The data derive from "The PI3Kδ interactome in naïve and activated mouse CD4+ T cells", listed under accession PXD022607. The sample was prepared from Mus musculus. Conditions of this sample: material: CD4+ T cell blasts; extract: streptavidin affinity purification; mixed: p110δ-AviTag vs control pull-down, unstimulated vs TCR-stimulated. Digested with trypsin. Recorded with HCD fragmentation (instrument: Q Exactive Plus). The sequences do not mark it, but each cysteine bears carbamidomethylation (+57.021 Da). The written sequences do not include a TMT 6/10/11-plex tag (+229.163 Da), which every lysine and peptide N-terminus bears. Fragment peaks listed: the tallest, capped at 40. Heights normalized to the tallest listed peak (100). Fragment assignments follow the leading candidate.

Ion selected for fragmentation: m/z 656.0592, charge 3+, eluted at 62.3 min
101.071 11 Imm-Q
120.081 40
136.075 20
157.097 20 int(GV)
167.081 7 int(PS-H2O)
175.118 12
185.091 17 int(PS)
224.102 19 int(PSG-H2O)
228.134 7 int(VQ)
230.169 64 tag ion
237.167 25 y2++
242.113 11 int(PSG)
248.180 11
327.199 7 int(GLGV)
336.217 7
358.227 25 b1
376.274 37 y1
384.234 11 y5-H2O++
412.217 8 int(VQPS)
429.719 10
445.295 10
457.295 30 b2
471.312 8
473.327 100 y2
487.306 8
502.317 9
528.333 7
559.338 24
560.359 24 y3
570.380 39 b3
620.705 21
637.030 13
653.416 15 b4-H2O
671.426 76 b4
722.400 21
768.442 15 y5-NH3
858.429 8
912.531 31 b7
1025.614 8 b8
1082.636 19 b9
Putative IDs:
#1 QVLTPSGLGVQPSPK: 99%
PTMs: only the fixed ones | Share of listed intensity explained: 73% | Backbone bonds with an ion: 10 of 14 | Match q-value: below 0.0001 | Order not shown by the fragments: P5-G7, V10-P12